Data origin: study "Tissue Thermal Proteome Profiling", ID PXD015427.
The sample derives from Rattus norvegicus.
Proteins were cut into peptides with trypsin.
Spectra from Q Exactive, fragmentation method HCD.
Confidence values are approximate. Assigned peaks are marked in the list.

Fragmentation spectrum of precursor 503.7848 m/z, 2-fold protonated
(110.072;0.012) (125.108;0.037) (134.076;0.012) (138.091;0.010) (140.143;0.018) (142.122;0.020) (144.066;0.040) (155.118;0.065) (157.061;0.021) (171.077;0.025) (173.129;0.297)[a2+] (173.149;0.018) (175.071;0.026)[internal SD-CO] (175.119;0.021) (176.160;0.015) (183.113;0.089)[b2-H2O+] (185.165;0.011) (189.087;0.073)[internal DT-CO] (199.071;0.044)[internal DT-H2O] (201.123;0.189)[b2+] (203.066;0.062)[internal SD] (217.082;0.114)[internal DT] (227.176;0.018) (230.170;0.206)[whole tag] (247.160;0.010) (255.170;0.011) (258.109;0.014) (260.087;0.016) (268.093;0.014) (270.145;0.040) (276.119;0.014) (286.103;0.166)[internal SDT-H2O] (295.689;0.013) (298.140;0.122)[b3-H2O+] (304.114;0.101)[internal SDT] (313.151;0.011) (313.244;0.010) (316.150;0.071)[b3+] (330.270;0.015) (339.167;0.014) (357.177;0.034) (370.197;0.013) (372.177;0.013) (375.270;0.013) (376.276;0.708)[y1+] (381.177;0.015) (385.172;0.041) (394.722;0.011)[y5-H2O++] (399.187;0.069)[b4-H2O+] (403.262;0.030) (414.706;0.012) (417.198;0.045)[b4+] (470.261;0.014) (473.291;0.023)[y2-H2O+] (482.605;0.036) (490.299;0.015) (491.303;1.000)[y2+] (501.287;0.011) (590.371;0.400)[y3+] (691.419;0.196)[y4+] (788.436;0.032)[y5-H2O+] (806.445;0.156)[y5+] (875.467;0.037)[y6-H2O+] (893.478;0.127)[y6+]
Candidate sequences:
- LSDTVDK[+229.1629] [99%]
Theoretical neutral mass: 1005.5545 Da
Precursor error: +0.5 ppm
Matched intensity: 85%
Backbone bonds with an ion: 6 of 6
Neutral mass: 1005.555 Da
Stretches of unproven order: none